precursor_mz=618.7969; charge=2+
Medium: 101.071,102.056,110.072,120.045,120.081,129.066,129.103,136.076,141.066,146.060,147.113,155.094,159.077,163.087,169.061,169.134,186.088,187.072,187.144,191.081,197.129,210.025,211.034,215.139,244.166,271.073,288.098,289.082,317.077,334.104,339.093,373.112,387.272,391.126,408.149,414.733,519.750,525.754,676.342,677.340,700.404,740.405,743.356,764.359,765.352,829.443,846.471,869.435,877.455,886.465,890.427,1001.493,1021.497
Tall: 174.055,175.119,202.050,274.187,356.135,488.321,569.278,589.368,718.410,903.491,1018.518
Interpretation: W[+31.9898]DGQETTLVR (confidence 90%)
PTMs: dioxidation on W1 | Theoretical neutral mass: 1235.5782 Da | Share of listed intensity explained: 51% | Backbone bonds with an ion: 9 of 9 | Protein match: Fatty acid-binding protein, heart (FABP3, P05413) | Organism: Homo sapiens | Order taken from the database: none
Assignments: 175.119 is y1 | 274.187 is y2 | 387.272 is y3 | 488.321 is y4 | 589.368 is y5 | 718.410 is y6 | 846.471 is y7 | 903.491 is y8 | 1018.518 is y9 | 334.104 is b2 | 391.126 is b3 | 700.404 is y6-H2O | 829.443 is y7-NH3 | 414.733 is y7-H2O(2+) | 886.465 is y8-NH3 | 1001.493 is y9-NH3 | 373.112 is b3-H2O | 191.081 is a1 | 186.088 is internal GQ | 187.144 is internal TL-CO | 197.129 is internal TL-H2O | 215.139 is internal TL | 101.071 is immonium Q | 102.056 is immonium E

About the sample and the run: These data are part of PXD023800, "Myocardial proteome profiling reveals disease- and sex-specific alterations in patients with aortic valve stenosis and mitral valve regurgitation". This one is from Homo sapiens. Experimental condition: run type: pooled QC; method: Q Exactive HF-X, label-free data-dependent acquisition, unfractionated. The digest was prepared with trypsin. Precursors were fragmented using HCD.